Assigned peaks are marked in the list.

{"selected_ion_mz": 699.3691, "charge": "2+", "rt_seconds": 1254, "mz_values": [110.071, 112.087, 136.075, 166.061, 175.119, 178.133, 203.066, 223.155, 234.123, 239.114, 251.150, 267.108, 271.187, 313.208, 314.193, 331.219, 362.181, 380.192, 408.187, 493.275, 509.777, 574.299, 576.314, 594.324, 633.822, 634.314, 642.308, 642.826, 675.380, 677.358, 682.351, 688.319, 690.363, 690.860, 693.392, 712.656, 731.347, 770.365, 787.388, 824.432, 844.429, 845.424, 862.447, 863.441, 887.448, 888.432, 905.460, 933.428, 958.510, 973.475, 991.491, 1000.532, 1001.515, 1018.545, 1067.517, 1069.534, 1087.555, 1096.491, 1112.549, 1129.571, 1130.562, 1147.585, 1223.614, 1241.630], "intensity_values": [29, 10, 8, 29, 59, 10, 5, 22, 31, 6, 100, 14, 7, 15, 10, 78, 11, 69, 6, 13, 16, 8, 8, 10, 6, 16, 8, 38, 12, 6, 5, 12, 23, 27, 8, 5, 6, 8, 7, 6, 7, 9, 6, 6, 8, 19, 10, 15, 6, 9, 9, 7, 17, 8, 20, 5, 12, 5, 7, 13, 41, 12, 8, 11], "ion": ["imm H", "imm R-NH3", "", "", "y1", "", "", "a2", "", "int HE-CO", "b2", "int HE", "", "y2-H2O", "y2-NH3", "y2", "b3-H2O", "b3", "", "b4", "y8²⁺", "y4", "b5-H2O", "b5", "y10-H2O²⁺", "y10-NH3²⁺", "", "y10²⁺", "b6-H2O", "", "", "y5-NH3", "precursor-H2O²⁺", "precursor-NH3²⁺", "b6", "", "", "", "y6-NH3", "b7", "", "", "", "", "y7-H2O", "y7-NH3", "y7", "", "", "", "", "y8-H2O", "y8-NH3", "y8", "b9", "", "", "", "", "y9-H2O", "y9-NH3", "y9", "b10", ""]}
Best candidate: LHELTVMQDRR - very strong, 99%
PTMs: none; Theoretical neutral mass: 1396.7245 Da; Precursor mass error: -0.6 ppm; Matched intensity: 77%; Cleavages seen: 9 of 10; Source protein: Kinesin-1 heavy chain (KIF5B, P33176); Residues: 765-775; Organism: Homo sapiens; Neutral mass: 1396.724 Da

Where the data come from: The biological source of the sample is Homo sapiens. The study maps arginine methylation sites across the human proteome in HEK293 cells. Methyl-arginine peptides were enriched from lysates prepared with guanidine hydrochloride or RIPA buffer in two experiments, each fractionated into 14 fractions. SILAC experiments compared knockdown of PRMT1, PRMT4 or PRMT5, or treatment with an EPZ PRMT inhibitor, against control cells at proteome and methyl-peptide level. Sample details: strain: HEK293; material: cells; extract: total proteome; method: SILAC labelling; fraction: 07. The digest was prepared with trypsin. Fragmentation by HCD.